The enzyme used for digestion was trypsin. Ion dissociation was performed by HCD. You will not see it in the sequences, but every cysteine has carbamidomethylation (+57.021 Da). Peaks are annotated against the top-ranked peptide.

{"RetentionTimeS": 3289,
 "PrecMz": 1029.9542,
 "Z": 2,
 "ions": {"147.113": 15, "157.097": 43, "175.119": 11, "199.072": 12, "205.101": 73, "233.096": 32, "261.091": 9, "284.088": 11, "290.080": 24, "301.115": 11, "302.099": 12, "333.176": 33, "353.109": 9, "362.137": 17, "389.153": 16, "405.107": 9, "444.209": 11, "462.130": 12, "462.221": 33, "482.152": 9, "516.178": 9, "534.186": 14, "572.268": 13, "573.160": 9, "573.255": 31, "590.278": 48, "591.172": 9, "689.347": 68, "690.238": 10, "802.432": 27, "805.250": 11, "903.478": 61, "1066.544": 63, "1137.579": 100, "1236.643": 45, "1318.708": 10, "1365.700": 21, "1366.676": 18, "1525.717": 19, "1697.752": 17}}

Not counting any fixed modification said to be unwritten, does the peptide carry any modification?
The answer is no.

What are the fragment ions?
147.113  y1 +K
333.176  y3 +GE
462.221  y4 +E
590.278  y5 +Q
689.347  y6 +V
802.432  y7 +I
903.478  y8 +T
1066.544  y9 +Y
1137.579  y10 +A
1236.643  y11 +V
1365.700  y12 +E
1525.717  y13 +C
1697.752  y15 +GD
233.096  b2 +TM
362.137  b3 +E
534.186  b5 +GD
444.209  y4-H2O
572.268  y5-H2O
573.255  y5-NH3
516.178  b5-H2O
805.250  b7-H2O
205.101  a2
261.091  ME internal
284.088  EGD-H2O internal
290.080  CE internal
302.099  EGD internal
405.107  DCE internal
462.130  EGDC internal

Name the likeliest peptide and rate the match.
TMEGDCEVAYTIVQEGEK - 99%

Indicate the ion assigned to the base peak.
Ion y10 is the peak at m/z 1137.579: the last 10 residues (AYTIVQEGEK), charge 1+.

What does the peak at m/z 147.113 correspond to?
Peak m/z 147.113 -> y1: the last residue (K), charge 1+.

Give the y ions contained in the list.
y1, y3, y4, y5, y6, y7, y8, y9, y10, y11, y12, y13 and y15.